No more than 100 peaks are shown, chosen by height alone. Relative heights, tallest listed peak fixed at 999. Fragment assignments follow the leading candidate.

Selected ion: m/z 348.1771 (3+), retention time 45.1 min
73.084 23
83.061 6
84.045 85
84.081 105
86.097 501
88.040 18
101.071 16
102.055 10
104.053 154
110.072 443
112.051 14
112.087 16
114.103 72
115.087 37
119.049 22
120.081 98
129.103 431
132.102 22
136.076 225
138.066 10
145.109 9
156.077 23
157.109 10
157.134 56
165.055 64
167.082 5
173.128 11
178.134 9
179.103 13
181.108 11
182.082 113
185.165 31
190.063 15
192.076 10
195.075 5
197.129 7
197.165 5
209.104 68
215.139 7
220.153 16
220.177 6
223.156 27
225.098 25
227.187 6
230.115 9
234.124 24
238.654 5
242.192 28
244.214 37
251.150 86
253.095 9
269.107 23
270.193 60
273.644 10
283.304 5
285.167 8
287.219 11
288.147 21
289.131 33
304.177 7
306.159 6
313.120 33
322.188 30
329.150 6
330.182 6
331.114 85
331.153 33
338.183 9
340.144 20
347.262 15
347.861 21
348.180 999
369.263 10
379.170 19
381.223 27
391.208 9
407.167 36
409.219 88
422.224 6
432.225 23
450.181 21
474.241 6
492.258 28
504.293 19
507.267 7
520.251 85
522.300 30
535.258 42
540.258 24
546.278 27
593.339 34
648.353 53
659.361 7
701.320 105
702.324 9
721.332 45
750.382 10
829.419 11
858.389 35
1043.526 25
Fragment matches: 182.082 y1, 313.120 y2, 450.181 y3, 721.332 y6, 858.389 y7, 322.188 b3, 409.219 b4, 522.300 b5, 593.339 b6, 304.177 b3-H2O, 391.208 b4-H2O, 504.293 b5-H2O, 422.224 b8-H2O^2+, 157.134 a2, 381.223 a4, 181.108 int(AH-CO), 209.104 int(AH), 223.156 int(IH-CO), 225.098 int(HS), 251.150 int(IH), 269.107 int(HM), 338.183 int(IHS), 340.144 int(AHM), 86.097 immonium L/I, 104.053 immonium M, 110.072 immonium H, 136.076 immonium Y
First choice: AIHSLAHMY
Certainty: almost certain
Elemental formula: C47H71N13O12S
Calculated mass: 1041.5066 Da
Precursor mass error: +2.8 ppm
Explained intensity: 40%
Bond coverage: 7 of 8
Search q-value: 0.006
Source protein: Kelch-like protein 11 (KLHL11, Q9NVR0)
Protein positions: 207-215
Taxon: Homo sapiens
Precursor neutral mass: 1041.509 Da
Order not shown by the fragments: A1-I2

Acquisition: The sample analysed here came from Homo sapiens. Experimental condition: extract: MHC class I immunoprecipitated peptides. The samples were not digested with a protease. Recorded on orbitrap.